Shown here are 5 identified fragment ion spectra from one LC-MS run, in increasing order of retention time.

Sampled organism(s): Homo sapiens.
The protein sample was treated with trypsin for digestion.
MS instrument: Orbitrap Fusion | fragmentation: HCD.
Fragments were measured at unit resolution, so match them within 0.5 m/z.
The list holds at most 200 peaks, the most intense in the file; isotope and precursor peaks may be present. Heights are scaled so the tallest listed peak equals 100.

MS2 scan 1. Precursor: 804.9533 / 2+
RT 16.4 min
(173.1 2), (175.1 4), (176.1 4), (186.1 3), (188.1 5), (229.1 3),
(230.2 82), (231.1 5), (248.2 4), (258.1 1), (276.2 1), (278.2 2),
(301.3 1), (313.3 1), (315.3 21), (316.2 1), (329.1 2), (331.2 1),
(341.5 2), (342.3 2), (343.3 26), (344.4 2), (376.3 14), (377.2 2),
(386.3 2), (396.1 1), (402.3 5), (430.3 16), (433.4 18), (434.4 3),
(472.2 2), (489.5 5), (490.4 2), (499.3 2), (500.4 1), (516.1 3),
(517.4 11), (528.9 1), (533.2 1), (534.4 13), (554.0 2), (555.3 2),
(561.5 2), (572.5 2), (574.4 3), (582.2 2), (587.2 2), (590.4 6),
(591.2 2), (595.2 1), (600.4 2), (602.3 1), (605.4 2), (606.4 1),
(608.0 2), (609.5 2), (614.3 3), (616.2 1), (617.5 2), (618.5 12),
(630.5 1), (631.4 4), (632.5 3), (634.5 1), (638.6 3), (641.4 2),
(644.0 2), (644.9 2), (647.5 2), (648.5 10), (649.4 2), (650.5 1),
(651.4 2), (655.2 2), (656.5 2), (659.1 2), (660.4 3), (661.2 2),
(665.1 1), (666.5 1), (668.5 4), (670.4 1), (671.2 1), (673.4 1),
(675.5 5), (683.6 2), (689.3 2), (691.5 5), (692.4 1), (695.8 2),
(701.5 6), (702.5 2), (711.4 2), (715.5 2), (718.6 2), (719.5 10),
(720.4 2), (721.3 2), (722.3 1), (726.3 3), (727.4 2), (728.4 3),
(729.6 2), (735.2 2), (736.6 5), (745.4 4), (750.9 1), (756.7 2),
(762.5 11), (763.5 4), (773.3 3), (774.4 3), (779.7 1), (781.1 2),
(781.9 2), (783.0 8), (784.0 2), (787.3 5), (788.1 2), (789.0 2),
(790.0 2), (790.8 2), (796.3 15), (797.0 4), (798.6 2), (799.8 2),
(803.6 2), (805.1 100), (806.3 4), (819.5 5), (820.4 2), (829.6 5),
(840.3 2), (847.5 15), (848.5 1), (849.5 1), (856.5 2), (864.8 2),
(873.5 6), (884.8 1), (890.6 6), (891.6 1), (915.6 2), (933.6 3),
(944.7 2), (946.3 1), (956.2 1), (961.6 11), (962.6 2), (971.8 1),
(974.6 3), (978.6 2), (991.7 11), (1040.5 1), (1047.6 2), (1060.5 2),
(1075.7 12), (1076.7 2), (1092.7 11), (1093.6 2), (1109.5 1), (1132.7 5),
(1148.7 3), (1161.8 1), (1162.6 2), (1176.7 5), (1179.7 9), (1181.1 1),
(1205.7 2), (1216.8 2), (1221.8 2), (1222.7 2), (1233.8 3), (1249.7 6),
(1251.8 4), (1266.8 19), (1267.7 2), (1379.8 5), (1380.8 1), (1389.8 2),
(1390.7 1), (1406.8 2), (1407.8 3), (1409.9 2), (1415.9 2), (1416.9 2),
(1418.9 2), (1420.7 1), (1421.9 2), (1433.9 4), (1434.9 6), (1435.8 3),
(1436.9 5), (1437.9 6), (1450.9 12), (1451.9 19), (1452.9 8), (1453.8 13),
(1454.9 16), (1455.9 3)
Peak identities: 343.3 -> b1, 315.3 -> a1, 1266.8 -> y10, 433.4 -> y2, 430.3 -> b2, 796.3 -> parent-H2O²⁺, 847.5 -> b6, 376.3 -> y1, 534.4 -> y3, 618.5 -> b4, 1075.7 -> b8, 991.7 -> y7, 517.4 -> b3, 961.6 -> b7, 762.5 -> y5, 1092.7 -> y8, 648.5 -> y4, 719.5 -> b5, 1179.7 -> y9, 890.6 -> y6, 873.5 -> y6-NH3, 701.5 -> b5-H2O, 1249.7 -> y10-NH3, 489.5 -> a3, 402.3 -> a2, 1176.7 -> b9, 829.6 -> b6-H2O, 631.4 -> y4-NH3, 763.5 -> y5+i, 745.4 -> y5-NH3, 1233.8 -> b10, 434.4 -> y2+i, 974.6 -> y7-NH3, 600.4 -> b4-H2O, 1093.6 -> y8+i, 377.2 -> y1+i, 649.4 -> y4+i, 1267.7 -> y10+i, 720.4 -> b5+i, 702.5 -> b5-H2O+i, 1076.7 -> b8+i, 962.6 -> b7+i, 848.5 -> b6+i, 891.6 -> y6+i
Ranking:
  (+229.16)-LSSTTQNNTGK(+229.16) (prob. 0.99)
Formula: C61[13C]8H119N17[15N]2O24
Intensity explained: 37%
Taxon: Homo sapiens

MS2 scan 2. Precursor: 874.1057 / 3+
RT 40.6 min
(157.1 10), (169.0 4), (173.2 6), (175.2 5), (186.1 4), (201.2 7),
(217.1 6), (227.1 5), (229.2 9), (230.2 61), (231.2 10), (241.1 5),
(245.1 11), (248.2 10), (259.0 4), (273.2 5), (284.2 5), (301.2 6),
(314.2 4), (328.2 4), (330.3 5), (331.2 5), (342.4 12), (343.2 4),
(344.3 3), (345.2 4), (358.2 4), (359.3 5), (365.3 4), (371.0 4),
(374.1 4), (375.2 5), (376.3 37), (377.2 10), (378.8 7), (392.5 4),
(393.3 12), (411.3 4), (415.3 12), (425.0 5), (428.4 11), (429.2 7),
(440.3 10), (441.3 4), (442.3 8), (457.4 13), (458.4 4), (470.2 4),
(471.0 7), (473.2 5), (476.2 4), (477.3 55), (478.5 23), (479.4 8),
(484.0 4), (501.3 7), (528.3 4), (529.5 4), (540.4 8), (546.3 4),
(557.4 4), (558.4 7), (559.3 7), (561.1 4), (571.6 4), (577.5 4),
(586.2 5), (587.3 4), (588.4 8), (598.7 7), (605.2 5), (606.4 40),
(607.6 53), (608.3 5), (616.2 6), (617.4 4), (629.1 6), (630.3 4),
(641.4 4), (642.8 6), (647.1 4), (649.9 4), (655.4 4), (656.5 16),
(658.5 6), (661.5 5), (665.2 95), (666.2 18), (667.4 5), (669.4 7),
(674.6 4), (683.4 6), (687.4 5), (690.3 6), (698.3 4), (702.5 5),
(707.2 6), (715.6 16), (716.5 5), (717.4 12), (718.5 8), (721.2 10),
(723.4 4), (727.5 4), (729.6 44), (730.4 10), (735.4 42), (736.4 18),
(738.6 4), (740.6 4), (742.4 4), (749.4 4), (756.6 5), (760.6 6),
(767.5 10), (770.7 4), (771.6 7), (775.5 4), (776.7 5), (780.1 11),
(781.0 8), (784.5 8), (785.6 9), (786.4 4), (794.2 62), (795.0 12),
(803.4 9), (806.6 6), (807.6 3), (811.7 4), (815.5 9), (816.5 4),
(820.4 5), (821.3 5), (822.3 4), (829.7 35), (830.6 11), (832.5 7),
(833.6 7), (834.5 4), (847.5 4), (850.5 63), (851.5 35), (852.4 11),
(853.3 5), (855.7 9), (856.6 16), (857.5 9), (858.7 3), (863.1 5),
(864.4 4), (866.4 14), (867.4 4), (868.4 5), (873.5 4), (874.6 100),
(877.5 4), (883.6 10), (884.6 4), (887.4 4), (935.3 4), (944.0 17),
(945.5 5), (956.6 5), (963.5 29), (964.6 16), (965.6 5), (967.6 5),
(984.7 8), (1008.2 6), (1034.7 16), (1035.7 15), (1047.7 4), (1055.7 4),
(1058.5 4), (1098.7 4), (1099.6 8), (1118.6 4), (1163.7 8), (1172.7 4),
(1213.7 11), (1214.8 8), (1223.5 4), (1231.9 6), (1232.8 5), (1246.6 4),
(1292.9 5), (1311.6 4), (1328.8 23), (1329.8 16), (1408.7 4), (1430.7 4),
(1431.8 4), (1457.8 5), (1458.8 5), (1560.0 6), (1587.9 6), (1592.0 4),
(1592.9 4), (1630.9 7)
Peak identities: 665.2 -> b10²⁺, 850.5 -> y5, 794.2 -> b12²⁺, 477.3 -> y2, 607.6 -> b9²⁺, 729.6 -> b11²⁺, 735.4 -> y4, 606.4 -> y3, 376.3 -> y1, 851.5 -> y5+i, 829.7 -> b13²⁺, 963.5 -> y6, 1328.8 -> b10, 478.5 -> y2+i, 736.4 -> y4+i, 1329.8 -> b10+i, 964.6 -> y6+i, 457.4 -> b2, 342.4 -> b4²⁺, 717.4 -> y4-H2O, 1213.7 -> b9, 440.3 -> b2-NH3, 767.5 -> b5-NH3, 377.2 -> y1+i, 883.6 -> b6, 229.2 -> b2²⁺, 588.4 -> y3-H2O, 784.5 -> b5, 1163.7 -> y8, 1214.8 -> b9+i, 984.7 -> b7, 832.5 -> y5-H2O, 301.2 -> b1, 683.4 -> b4, 945.5 -> y6-H2O, 1457.8 -> b11, 273.2 -> a1, 967.6 -> b7-NH3, 1458.8 -> b11+i, 458.4 -> b2+i, 1098.7 -> b8, 441.3 -> b2-NH3+i, 884.6 -> b6+i
Ranking:
  (+229.16)-ARPETVTNDDEEALDEETK(+229.16) (prob. 0.99)
Formula: C103[13C]8H180N26[15N]2O44
Intensity explained: 44%
Taxon: Homo sapiens
Specificity: one end was not made by the enzyme

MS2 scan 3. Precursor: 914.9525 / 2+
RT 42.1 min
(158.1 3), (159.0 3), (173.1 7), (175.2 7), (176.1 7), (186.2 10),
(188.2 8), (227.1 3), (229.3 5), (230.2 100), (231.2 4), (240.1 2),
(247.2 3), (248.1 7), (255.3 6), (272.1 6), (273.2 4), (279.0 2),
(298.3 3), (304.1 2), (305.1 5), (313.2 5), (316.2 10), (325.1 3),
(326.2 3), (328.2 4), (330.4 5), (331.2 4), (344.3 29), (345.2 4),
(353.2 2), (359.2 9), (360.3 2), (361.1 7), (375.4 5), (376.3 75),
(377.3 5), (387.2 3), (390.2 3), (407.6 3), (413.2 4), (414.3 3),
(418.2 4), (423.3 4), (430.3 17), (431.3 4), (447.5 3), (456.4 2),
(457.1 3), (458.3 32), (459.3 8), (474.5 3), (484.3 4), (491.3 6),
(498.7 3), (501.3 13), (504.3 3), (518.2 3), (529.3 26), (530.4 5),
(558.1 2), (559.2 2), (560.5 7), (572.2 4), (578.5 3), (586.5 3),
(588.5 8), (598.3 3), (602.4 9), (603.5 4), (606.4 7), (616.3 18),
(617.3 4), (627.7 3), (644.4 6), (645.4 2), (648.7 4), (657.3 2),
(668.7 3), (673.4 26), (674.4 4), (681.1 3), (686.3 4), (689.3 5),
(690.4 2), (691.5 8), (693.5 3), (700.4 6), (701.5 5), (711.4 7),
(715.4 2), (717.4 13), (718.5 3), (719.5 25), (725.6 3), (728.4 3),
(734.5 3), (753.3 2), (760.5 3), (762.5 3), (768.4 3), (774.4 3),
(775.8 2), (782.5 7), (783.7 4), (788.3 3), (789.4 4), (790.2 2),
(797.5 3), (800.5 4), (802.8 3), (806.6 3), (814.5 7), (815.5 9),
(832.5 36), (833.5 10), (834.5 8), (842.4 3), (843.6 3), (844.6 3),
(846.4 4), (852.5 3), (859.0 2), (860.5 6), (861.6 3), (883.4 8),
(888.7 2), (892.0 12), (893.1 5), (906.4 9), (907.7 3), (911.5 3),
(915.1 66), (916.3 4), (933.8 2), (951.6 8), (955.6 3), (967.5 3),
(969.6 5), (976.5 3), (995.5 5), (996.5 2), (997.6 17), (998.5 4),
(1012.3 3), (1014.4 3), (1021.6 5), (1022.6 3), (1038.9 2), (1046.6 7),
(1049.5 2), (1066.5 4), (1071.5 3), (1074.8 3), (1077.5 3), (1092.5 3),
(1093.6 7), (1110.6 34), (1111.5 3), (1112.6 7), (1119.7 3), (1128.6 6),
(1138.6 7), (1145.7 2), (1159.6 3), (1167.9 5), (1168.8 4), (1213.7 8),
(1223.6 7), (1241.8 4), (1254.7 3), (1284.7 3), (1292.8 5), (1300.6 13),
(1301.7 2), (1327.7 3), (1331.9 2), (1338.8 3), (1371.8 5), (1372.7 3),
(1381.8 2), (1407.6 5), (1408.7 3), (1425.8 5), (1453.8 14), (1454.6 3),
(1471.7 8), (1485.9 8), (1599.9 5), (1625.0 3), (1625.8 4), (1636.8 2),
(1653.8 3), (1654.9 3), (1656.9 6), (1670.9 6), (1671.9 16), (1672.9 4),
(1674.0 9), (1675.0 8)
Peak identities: 376.3 -> y1, 832.5 -> b6, 1110.6 -> b8, 458.3 -> b2, 344.3 -> b1, 529.3 -> b3, 719.5 -> y4, 616.3 -> b4, 997.6 -> y6, 430.3 -> a2, 1453.8 -> b11, 717.4 -> b5, 501.3 -> a3, 1300.6 -> y9, 833.5 -> b6+i, 316.2 -> a1, 815.5 -> b6-NH3, 1485.9 -> y11, 459.3 -> b2+i, 1213.7 -> y8, 1112.6 -> y7, 1093.6 -> b8-NH3, 1223.6 -> b9, 606.4 -> y3, 814.5 -> b6-H2O, 491.3 -> y2, 700.4 -> b5-NH3, 377.3 -> y1+i, 995.5 -> b7, 530.4 -> b3+i, 1371.8 -> y10, 998.5 -> y6+i, 617.3 -> b4+i, 1111.5 -> b8+i, 1454.6 -> b11+i, 1372.7 -> y10+i, 718.5 -> b5+i, 1092.5 -> b8-H2O, 996.5 -> b7+i, 1301.7 -> y9+i
Ranking:
  (+229.16)-NNASTDYDLS(+27.99)DK(+229.16) (prob. 0.90)
Formula: C71[13C]8H123N17[15N]2O30
Intensity explained: 37%
Taxon: Homo sapiens

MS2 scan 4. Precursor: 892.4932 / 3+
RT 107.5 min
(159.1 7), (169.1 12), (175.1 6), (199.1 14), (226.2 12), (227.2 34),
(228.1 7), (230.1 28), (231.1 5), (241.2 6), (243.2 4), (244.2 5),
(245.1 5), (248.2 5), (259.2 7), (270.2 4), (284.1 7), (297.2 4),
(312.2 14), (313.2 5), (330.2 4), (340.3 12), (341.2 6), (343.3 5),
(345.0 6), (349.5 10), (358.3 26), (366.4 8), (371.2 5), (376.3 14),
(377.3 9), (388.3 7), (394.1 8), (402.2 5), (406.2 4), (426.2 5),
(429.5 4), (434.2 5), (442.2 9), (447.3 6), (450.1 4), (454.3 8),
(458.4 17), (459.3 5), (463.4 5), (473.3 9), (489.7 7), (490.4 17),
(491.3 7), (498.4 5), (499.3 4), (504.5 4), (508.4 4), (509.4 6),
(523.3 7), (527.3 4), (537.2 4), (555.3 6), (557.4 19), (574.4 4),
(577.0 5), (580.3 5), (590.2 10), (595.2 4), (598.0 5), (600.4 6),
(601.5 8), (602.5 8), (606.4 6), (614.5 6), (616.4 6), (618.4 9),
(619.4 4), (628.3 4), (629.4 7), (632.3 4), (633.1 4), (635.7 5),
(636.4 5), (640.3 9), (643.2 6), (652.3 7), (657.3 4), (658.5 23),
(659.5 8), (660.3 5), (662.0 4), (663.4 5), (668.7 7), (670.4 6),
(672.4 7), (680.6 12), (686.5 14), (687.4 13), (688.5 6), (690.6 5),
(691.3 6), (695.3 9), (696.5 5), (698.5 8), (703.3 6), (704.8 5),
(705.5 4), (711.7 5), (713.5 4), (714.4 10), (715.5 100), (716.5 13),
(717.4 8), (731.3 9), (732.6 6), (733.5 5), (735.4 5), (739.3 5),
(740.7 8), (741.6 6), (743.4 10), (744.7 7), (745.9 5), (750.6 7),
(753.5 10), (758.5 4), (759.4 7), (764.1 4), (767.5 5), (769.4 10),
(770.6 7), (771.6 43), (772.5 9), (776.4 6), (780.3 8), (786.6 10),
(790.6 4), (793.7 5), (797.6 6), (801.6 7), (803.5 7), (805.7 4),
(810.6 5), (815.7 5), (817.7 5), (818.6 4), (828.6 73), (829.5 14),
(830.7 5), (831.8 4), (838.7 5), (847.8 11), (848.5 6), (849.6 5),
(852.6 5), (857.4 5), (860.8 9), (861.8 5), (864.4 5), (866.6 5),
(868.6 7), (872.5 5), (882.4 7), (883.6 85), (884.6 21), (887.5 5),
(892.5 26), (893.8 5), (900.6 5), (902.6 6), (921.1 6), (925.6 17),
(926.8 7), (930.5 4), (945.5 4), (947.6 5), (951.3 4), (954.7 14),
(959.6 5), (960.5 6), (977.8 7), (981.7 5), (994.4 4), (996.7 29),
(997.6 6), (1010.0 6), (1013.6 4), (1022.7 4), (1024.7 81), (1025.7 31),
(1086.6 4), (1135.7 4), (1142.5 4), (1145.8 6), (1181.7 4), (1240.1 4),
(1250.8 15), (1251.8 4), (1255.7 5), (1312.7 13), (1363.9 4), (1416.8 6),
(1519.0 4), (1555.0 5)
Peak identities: 715.5 -> y4, 883.6 -> y6, 1024.7 -> b8, 828.6 -> b6, 771.6 -> b5, 1025.7 -> b8+i, 996.7 -> a8, 358.3 -> y1-H2O or y4²⁺, 658.5 -> b4, 884.6 -> y6+i, 557.4 -> b3, 925.6 -> b7, 458.4 -> b2, 490.4 -> y2, 1250.8 -> b10, 376.3 -> y1, 954.7 -> y7, 829.5 -> b6+i, 1312.7 -> y11, 716.5 -> y4+i, 786.6 -> y5, 753.5 -> b5-H2O, 772.5 -> b5+i, 473.3 -> y2-NH3, 618.4 -> y3, 442.2 -> y6²⁺, 601.5 -> y3-NH3, 394.1 -> y5²⁺, 659.5 -> b4+i, 491.3 -> y2+i, 926.8 -> b7+i, 810.6 -> b6-H2O, 343.3 -> b1, 1255.7 -> y10, 459.3 -> b2+i, 1363.9 -> b11, 619.4 -> y3+i, 1251.8 -> b10+i
Ranking:
  (+229.16)-LDVTLGPVPEIGGS(+27.99)EAPAPQNK(+229.16) (prob. 0.85)
  other (prob. 0.15)
Formula: C113[13C]8H197N27[15N]2O38
Intensity explained: 43%
Taxon: Homo sapiens

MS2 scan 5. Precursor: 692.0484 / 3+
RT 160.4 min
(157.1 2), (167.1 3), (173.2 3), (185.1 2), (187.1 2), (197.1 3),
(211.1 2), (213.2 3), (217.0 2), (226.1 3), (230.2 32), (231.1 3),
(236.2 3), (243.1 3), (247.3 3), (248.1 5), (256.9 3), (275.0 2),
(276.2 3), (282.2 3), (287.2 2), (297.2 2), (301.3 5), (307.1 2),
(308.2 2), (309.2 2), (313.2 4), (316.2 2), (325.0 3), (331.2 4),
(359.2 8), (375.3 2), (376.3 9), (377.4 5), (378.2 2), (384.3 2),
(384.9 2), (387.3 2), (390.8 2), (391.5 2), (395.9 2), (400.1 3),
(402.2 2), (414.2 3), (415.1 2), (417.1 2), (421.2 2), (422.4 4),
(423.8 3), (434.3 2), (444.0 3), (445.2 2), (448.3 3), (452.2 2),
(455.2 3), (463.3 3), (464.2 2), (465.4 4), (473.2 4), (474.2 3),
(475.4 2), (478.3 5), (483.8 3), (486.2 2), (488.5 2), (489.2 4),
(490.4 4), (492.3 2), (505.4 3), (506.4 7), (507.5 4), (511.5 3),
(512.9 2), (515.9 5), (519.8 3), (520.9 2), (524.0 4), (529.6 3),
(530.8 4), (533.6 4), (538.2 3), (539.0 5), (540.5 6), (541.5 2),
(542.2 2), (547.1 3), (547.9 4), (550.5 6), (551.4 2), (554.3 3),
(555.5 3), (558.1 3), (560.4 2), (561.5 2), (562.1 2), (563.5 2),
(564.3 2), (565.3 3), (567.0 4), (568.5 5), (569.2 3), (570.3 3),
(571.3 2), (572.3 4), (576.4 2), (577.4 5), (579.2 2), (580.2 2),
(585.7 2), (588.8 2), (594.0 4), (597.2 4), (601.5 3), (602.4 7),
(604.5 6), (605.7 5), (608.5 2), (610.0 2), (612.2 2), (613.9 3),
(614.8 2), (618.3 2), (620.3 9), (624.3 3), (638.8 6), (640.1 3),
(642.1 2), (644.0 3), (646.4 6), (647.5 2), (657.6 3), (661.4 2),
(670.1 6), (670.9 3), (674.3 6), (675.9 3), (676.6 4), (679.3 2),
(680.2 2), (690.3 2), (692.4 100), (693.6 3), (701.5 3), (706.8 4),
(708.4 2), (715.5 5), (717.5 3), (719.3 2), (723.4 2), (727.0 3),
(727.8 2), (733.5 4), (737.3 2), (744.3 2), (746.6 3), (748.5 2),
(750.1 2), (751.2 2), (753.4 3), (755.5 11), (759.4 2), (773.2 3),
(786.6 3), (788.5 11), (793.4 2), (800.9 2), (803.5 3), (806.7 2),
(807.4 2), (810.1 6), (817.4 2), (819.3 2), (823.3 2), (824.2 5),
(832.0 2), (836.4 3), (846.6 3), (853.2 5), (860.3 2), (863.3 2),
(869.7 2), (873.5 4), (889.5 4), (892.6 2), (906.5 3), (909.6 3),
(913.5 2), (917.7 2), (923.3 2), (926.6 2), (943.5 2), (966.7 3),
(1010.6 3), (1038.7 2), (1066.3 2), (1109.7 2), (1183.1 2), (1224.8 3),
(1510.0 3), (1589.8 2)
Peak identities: 230.2 -> y2, 788.5 -> b5, 755.5 -> b12²⁺, 359.2 -> b4²⁺ or y7-H2O²⁺, 824.2 -> b13²⁺, 873.5 -> b14²⁺, 717.5 -> b4, 1510.0 -> b12, 213.2 -> y2-NH3, 1224.8 -> b9, 644.0 -> y12²⁺, 565.3 -> y5, 576.4 -> a3, 1109.7 -> b8, 923.3 -> b15²⁺, 1038.7 -> b7
Ranking:
  (+229.16)-FNLLAHLADDLGHVVPN (prob. 0.99)
Formula: C92[13C]4H149N24[15N]O26
Intensity explained: 13%
Taxon: Homo sapiens
Specificity: one end was not made by the enzyme